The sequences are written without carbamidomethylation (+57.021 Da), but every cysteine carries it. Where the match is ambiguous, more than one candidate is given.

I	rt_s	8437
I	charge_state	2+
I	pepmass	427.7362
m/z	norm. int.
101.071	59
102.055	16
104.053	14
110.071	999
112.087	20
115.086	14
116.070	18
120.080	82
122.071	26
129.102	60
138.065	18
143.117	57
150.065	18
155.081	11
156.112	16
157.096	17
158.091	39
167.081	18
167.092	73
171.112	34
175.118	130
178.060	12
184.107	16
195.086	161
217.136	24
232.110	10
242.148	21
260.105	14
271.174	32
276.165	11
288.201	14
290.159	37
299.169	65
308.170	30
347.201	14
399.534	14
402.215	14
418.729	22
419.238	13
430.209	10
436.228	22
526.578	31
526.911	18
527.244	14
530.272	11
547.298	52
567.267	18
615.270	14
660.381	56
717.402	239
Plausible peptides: {"HGIQMIR": "99%"}
Formula: C36H63N13O9S
Monoisotopic mass: 853.4592 Da
Bond coverage: 6 of 6
Protein's organism: Brugia malayi
Observed mass: 853.458 Da
Residues whose order the peaks leave open: none
Peak assignments:
- y1, 175.118
- y2, 288.201
- y3, 419.238
- y4, 547.298
- y5, 660.381
- y6, 717.402
- b2, 195.086
- b3, 308.170
- b4, 436.228
- b5, 567.267
- y1-NH3, 158.091
- y2-NH3, 271.174
- y3-NH3, 402.215
- y4-NH3, 530.272
- b3-H2O, 290.159
- a2, 167.092
- precursor-H2O++, 418.729
- GI-CO internal, 143.117
- GI internal, 171.112
- QM-CO internal, 232.110
- IQ internal, 242.148
- QM internal, 260.105
- GIQ internal, 299.169
- GIQM internal, 430.209
- imm(Q), 101.071
- imm(M), 104.053
- imm(H), 110.071
- imm(R-NH3), 112.087

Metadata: Sample from Brugia malayi. Worm lysis in SDS/DTT, FASP trypsin digestion, optional Fbs1-GYR N-glycopeptide enrichment, PNGase F deglycosylation in 18O water; nanoLC C18 (Aurora 25 cm) 180 min gradient, Q Exactive, top-10 stepped-energy HCD, technical triplicates. enzyme=trypsin. Data were collected on Q Exactive.